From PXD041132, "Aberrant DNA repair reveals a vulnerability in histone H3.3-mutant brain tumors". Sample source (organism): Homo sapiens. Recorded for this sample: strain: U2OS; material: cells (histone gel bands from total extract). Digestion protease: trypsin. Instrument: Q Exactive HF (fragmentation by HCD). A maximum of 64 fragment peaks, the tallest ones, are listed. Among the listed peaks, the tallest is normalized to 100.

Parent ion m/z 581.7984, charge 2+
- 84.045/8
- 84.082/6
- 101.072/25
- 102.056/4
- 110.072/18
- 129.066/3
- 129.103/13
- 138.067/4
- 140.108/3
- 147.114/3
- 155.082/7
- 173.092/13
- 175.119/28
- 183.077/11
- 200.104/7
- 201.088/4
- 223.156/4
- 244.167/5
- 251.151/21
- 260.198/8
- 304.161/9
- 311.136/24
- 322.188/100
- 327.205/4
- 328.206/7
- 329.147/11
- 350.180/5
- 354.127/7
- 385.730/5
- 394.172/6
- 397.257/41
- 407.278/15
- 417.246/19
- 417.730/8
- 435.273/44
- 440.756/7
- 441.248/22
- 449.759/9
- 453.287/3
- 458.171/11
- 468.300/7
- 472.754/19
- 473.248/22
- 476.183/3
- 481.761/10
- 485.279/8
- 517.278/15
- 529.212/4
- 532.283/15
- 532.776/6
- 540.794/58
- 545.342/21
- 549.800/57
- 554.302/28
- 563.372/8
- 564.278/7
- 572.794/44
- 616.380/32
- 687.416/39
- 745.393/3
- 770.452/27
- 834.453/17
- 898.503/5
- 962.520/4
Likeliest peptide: EAQM(+15.99)AAKLER
Confidence in the match: 99%
Modified residues: oxidation on M4
Chemical formula: C47H83N15O17S
Backbone bonds with an ion: 9 of 9
Protein's organism: Homo sapiens
Ion assignments:
immonium E-H2O: 84.045
immonium K-NH3: 84.082
immonium Q: 101.072
a1: 102.056
a2: 173.092
y1: 175.119
b2-H2O: 183.077
b2: 201.088
y2: 304.161
b3-H2O: 311.136
b3: 329.147
y7-CH4SO²⁺: 385.730
y3: 417.246
y7²⁺: 417.730
y8-CH4SO²⁺: 449.759
b4-H2O: 458.171
y8-H2O²⁺: 472.754
y8-NH3²⁺: 473.248
b4: 476.183
y8²⁺: 481.761
y9-CH4SO²⁺: 485.279
y9²⁺: 517.278
b5-H2O: 529.212
y4: 545.342
parent-CH4SO²⁺: 549.800
parent-H2O²⁺: 572.794
y5: 616.380
y6: 687.416
y7-CH4SO: 770.452
y7: 834.453
y8: 962.520